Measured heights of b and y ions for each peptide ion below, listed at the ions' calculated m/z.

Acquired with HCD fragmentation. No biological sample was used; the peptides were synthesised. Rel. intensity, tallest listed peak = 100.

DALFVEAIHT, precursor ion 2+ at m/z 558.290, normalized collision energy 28
120.066 1 y1
187.071 55 b2
257.124 44 y2
300.155 93 b3
335.182 1 y6^2
370.208 8 y3
408.716 8 y7^2
441.246 16 y4
447.224 28 b4
465.258 10 y8^2
546.292 5 b5
570.288 50 y5
669.357 100 y6
675.335 1 b6
746.372 2 b7
816.425 97 y7
929.509 11 y8

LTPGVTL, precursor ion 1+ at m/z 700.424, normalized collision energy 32
215.139 4 b2
233.150 9 y2
332.218 3 y3
369.213 5 b4
389.239 2 y4
468.282 13 b5
486.292 100 y5
569.329 2 b6
587.340 5 y6

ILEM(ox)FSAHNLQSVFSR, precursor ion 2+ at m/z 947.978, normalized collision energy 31
175.119 17 y1
227.175 27 b2
262.151 11 y2
356.218 18 b3
409.219 45 y3
595.320 21 y5
623.320 15 y11^2
723.378 21 y6
770.372 16 y13^2
834.894 16 y14^2
836.462 40 y7
891.436 19 y15^2
1087.564 100 y9
1158.601 61 y10
1245.633 74 y11
1392.702 34 y12